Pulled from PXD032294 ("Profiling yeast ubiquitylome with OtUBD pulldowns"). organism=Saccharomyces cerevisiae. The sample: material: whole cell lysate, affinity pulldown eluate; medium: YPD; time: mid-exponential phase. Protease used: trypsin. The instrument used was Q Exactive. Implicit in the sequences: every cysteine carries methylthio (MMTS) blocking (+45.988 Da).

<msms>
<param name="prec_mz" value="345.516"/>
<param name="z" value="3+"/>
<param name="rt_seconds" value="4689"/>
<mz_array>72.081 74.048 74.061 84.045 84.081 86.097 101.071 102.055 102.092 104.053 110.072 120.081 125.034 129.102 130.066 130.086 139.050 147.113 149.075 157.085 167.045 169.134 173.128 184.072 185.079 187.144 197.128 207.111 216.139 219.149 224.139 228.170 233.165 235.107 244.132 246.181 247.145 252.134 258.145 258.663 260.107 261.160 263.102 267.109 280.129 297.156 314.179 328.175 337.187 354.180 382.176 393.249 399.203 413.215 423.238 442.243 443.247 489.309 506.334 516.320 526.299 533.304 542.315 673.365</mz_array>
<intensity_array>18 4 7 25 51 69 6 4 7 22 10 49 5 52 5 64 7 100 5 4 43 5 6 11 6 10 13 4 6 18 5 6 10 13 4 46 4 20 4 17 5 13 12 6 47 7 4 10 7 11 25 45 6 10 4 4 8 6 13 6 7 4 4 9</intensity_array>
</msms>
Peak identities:
* 74.06 = y1^2+
* 84.05 = imm(E-H2O)
* 84.08 = imm(K-NH3)
* 86.10 = imm(L/I)
* 102.06 = imm(E)
* 129.10 = y1-H2O
* 130.09 = y1-NH3
* 147.11 = y1
* 187.14 = y3^2+
* 258.15 = b2
Top candidate: KESDSDLIK 60%